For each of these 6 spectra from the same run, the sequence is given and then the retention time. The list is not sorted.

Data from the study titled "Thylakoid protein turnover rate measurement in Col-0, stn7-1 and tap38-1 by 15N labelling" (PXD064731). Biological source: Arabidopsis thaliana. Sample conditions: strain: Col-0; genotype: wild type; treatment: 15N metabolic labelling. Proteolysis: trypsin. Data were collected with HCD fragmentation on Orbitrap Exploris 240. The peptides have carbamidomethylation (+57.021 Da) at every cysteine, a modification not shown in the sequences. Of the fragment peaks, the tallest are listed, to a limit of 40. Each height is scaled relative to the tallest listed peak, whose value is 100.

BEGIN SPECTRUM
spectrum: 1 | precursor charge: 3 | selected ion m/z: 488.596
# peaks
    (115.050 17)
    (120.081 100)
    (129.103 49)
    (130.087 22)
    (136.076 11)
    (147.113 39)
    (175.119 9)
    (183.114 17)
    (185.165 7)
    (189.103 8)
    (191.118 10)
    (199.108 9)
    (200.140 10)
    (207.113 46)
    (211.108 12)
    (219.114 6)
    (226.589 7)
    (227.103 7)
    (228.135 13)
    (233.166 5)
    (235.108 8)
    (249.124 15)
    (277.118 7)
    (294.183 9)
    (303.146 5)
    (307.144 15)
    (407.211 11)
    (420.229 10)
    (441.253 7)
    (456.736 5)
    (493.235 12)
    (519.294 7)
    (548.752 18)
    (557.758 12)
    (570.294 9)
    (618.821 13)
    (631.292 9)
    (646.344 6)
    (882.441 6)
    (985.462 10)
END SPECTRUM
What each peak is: 147.11 y1 | 307.14 y2 | 420.23 y3 | 519.29 y4 | 882.44 y7 | 570.29 y9^2 | 618.82 y10^2 | 228.14 b2 | 129.10 y1-H2O | 130.09 y1-NH3 | 211.11 b2-NH3 | 200.14 a2 | 199.11 int PE-CO | 227.10 int PE | 249.12 int TF | 120.08 immonium F
Candidates:
#1 LNPEKDTFVLCK (prob. 99%)
Elution time: 29.4 minutes

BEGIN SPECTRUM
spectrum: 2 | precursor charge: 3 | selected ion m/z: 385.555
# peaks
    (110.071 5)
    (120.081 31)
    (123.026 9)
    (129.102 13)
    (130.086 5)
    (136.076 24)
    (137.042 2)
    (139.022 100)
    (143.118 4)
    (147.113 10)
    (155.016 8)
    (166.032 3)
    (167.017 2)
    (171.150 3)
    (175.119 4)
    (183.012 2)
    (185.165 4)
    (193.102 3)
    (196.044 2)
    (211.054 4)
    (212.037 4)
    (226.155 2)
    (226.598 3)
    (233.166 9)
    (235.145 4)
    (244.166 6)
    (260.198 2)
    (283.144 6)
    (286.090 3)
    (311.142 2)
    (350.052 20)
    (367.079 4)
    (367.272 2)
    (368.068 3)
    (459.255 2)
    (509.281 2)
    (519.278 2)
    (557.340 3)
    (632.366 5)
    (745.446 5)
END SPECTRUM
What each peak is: 147.11 y1 | 519.28 y4 | 632.37 y5 | 745.45 y6 | 129.10 y1-H2O | 130.09 y1-NH3 | 235.15 a2 | 120.08 immonium F | 136.08 immonium Y
Candidates:
#1 VYFLLDKEK (prob. 99%)
Elution time: 31.8 minutes

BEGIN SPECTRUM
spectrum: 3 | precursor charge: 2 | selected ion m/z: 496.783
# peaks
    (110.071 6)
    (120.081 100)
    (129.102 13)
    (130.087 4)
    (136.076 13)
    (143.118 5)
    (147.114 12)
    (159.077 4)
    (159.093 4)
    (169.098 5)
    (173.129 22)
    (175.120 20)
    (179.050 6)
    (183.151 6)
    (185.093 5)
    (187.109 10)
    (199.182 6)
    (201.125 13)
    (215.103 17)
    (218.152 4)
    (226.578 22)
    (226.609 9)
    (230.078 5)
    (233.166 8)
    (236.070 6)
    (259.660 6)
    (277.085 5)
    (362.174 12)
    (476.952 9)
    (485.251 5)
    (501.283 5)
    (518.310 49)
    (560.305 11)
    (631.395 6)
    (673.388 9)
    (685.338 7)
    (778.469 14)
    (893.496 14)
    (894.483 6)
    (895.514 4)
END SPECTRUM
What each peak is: 175.12 y1 | 518.31 y4 | 259.66 y4^2 | 631.40 y5 | 778.47 y6 | 893.50 y7 | 215.10 b2 | 362.17 b3 | 501.28 y4-NH3 | 187.11 a2 | 120.08 immonium F
Candidates:
#1 VDFLPFVR (prob. 99%)
Elution time: 62.6 minutes

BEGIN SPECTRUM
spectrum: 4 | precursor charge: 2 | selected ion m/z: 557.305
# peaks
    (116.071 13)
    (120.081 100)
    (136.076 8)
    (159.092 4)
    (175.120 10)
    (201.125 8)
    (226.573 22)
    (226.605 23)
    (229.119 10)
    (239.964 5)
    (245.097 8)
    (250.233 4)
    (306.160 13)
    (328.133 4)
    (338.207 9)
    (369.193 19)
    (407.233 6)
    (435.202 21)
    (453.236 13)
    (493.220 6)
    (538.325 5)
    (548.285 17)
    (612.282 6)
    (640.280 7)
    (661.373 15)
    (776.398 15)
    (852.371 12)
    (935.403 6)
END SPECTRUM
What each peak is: 175.12 y1 | 306.16 y2 | 435.20 y3 | 548.29 y4 | 661.37 y5 | 776.40 y6 | 338.21 b3 | 453.24 b4
Candidates:
#1 [-17.0265]-QLLDLIEMR (prob. 99%)
Elution time: 92.0 minutes

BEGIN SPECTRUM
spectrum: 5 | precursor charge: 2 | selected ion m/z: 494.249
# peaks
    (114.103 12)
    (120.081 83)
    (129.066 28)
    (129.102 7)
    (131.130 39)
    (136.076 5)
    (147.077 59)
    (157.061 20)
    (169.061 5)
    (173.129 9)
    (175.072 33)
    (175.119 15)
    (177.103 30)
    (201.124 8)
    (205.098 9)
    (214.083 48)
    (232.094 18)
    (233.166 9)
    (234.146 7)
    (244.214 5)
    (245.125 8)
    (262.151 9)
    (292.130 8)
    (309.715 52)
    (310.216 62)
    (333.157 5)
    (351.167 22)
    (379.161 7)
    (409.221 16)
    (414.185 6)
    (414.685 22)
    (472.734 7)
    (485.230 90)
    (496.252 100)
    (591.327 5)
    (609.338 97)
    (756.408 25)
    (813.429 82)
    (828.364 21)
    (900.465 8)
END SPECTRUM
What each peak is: 175.12 y1 | 262.15 y2 | 409.22 y3 | 496.25 y4 | 609.34 y5 | 756.41 y6 | 813.43 y7 | 900.47 y8 | 175.07 b2 | 232.09 b3 | 379.16 b4 | 245.13 y2-NH3 | 591.33 y5-H2O | 157.06 b2-H2O | 214.08 b3-H2O | 147.08 a2 | 351.17 a4 | 173.13 int LS-CO | 177.10 int GF-CO | 201.12 int LS | 205.10 int GF | 292.13 int SGF | 120.08 immonium F
Candidates:
#1 SSGFLSFSR (prob. 99%)
Elution time: 38.3 minutes

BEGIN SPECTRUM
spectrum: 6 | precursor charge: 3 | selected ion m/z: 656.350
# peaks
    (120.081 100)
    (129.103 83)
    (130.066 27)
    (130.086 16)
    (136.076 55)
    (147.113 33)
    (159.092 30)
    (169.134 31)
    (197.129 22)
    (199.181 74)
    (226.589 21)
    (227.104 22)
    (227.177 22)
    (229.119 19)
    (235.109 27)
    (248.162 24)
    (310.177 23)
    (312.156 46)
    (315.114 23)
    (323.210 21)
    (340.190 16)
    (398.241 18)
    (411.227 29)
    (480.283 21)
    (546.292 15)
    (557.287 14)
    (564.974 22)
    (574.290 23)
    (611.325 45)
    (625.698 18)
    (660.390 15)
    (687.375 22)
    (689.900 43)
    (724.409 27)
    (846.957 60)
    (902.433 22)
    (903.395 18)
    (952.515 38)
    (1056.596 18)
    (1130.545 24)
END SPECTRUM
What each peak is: 147.11 y1 | 310.18 y2 | 480.28 y4 | 611.33 y5 | 724.41 y6 | 952.52 y8 | 902.43 b8 | 1130.55 b10 | 129.10 y1-H2O | 130.09 y1-NH3 | 136.08 immonium Y
Candidates:
#1 VKPETESMIDLLMGIYK (prob. 99%)
Elution time: 76.2 minutes